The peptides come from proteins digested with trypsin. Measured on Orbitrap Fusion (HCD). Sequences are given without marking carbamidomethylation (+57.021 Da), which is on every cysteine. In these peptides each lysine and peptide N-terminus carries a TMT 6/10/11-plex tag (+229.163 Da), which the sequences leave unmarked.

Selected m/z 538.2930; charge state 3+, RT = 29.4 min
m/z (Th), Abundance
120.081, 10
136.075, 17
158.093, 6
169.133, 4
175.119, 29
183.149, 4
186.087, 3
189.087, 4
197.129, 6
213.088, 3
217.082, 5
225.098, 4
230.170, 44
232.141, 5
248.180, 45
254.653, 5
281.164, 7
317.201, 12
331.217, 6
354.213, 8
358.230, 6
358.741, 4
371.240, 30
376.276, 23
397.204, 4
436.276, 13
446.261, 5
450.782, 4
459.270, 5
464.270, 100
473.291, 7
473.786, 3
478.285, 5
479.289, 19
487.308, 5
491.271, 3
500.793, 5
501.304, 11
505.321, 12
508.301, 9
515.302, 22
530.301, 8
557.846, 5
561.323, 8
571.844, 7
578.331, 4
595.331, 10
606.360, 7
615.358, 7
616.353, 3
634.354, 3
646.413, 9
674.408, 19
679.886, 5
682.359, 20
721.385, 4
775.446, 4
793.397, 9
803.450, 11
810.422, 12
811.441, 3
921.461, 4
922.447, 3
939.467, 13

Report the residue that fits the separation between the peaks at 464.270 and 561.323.
Taking the difference yields 97.053, in agreement with proline (P), residue mass 97.053.

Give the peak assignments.
175.119 [y1], 371.240 [y3], 508.301 [y4], 254.653 [y4 2+], 595.331 [y5], 682.359 [y6], 810.422 [y7], 939.467 [y8], 317.201 [b1], 464.270 [b2], 561.323 [b3], 674.408 [b4], 803.450 [b5], 158.093 [y1-NH3], 354.213 [y3-NH3], 491.271 [y4-NH3], 793.397 [y7-NH3], 397.204 [y7-NH3 2+], 921.461 [y8-H2O], 922.447 [y8-NH3], 446.261 [b2-H2O], 436.276 [a2], 646.413 [a4], 169.133 [internal PV-CO], 197.129 [internal PV], 225.098 [internal SH], 120.081 [imm(F)], 230.170 [whole tag]

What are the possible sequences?
SFPIEQSSHPVR - firm

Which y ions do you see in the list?
y1, y3, y4, y5, y6, y7 and y8.

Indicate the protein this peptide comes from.
WD repeat-containing protein 13 (WDR13, Q9H1Z4), residues 398 to 409.

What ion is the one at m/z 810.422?
The peak at m/z 810.422 belongs to y7, i.e. the last 7 residues (QSSHPVR), charge 1+.

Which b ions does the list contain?
b1, b2, b3, b4 and b5.